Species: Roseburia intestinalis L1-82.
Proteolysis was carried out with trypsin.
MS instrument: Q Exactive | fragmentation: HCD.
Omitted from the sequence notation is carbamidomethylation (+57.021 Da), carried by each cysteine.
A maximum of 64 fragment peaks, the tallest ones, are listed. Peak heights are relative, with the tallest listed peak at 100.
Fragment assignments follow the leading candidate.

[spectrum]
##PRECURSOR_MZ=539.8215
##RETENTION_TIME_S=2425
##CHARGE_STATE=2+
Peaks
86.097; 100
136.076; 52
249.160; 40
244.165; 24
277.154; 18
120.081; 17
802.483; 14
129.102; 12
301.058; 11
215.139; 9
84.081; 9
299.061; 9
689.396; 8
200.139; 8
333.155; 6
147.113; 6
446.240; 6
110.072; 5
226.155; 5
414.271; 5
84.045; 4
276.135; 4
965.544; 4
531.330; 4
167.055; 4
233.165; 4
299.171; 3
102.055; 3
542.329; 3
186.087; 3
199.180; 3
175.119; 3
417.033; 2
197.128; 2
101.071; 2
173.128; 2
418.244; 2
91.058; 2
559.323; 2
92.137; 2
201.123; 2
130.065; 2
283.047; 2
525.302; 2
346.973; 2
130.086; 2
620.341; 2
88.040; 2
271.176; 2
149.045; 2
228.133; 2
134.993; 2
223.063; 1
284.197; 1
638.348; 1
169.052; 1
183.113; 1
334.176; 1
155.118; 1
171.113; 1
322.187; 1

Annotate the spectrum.
imm(Q-NH3) at 84.045 | imm(K-NH3) at 84.081 | imm(L/I) at 86.097 | imm(Q) at 101.071 | imm(F) at 120.081 | y1-H2O at 129.102 | y1-NH3 at 130.086 | imm(Y) at 136.076 | y1 at 147.113 | internal GL at 171.113 | internal QG at 186.087 | y2-H2O at 226.155 | y2 at 244.165 | a2 at 249.160 | internal FQ at 276.135 | b2 at 277.154 | internal QGL at 299.171 | internal FQG at 333.155 | y4 at 414.271 | internal LFQG at 446.240 | y5-NH3 at 525.302 | y5 at 542.329 | y6 at 689.396 | y7 at 802.483 | y8 at 965.544

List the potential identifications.
IYLFQGLPK 99%

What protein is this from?
Ribosomal RNA small subunit methyltransferase E (rsmE, C7GD49), residues 78 to 86.

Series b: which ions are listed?
b2.